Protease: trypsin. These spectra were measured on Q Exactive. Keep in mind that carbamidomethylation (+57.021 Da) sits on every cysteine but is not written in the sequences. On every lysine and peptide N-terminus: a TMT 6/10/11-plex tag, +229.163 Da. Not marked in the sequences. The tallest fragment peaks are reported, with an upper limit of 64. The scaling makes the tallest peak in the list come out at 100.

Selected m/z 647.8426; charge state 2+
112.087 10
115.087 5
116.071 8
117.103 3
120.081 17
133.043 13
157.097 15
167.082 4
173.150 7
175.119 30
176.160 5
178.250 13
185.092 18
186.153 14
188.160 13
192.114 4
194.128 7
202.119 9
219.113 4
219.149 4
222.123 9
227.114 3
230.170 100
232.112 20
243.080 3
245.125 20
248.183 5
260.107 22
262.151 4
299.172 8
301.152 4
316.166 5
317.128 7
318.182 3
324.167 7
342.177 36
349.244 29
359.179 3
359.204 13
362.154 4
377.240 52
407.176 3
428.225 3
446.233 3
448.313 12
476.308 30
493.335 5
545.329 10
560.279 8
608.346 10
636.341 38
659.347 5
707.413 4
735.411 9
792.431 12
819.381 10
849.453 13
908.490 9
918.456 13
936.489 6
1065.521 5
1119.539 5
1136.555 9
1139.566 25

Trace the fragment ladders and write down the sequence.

The precursor is at m/z 647.8426, its charge is 2+, and its neutral mass is 1293.671 Da.

y-ion ladder, read starting at the C-terminus, from H2O plus a proton (19.018):
y1 175.119: +156.101 = R
y2 262.151: +87.032 = S
y3 359.204: +97.053 = P
y4 446.233: +87.029 = S
y ion 560.279: +114.046 = a mass that would fit N, or G + G
y ion 659.347: +99.068 = V
y ion 819.381: +160.034 = C(+57.02)
y ion 918.456: +99.075 = V
Final y -> MH+: 376.22 = F with the terminal +229.16

The b series goes from the N-terminus, and its starting value is a proton (1.007):
b1 377.240: +376.233 = F with the terminal +229.16
b2 476.308: +99.068 = V
b3 636.341: +160.033 = C(+57.02)
b4 735.411: +99.070 = V
b5 792.431: +57.020 = G
b6 849.453: +57.022 = G
b7 936.489: +87.036 = S
Subtract the last b ion from the whole peptide (MH+, less water): 340.18 = a gap, not read here

The spectrum is assigned to FVCVGGSPSR, calculated mass 1293.670 Da.

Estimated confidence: 99%
Peaks accounted for: 112.087 = Imm-R-NH3, 120.081 = Imm-F, 133.043 = Imm-C(cam), 157.097 = internal VG, 167.082 = internal SP-H2O, 175.119 = y1, 185.092 = internal SP, 230.170 = cleaved tag, 232.112 = internal VC-CO, 245.125 = y2-NH3, 260.107 = internal VC, 262.151 = y2, 301.152 = internal VGGS, 317.128 = internal CVG, 342.177 = y3-NH3, 349.244 = a1, 359.179 = internal VCV, 359.204 = y3, 377.240 = b1, 428.225 = y4-H2O, 446.233 = y4, 448.313 = a2, 476.308 = b2, 560.279 = y6, 608.346 = a3, 636.341 = b3, 659.347 = y7, 707.413 = a4, 735.411 = b4, 792.431 = b5, 819.381 = y8, 849.453 = b6, 908.490 = a7, 918.456 = y9, 936.489 = b7